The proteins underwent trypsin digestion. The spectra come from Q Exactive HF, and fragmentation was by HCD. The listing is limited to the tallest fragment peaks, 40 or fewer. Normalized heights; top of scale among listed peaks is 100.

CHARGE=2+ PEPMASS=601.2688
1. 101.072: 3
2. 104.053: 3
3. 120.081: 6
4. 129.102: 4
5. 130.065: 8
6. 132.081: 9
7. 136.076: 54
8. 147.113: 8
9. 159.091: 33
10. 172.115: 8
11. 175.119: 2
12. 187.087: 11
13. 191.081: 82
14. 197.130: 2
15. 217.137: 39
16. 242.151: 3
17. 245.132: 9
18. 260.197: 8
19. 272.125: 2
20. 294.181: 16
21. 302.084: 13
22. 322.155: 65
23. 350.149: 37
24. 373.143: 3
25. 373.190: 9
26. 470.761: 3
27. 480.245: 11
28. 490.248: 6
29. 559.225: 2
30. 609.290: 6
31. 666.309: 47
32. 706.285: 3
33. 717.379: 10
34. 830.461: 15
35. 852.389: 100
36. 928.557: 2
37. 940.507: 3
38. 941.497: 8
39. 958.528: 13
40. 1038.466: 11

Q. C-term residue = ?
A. That is lysine (K).

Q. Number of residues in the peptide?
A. The peptide is 9 residues long.

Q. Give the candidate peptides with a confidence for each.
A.
1. YWWGEGEFK (99%)

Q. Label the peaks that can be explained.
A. F immonium (120.08); y1-H2O (129.10); Y immonium (136.08); y1 (147.11); W immonium (159.09); y2 (294.18); a2 (322.16); b2 (350.15); y4 (480.25); int. WWGE (559.23); y5 (609.29); y6 (666.31); y7 (852.39); y8 (1038.47)
Probably mixed in: MIQINIDDIK (2+, m/z 601.83): b2 (245.13); y2 (260.20); b3 (373.19); y4 (490.25); y6 (717.38); y7 (830.46)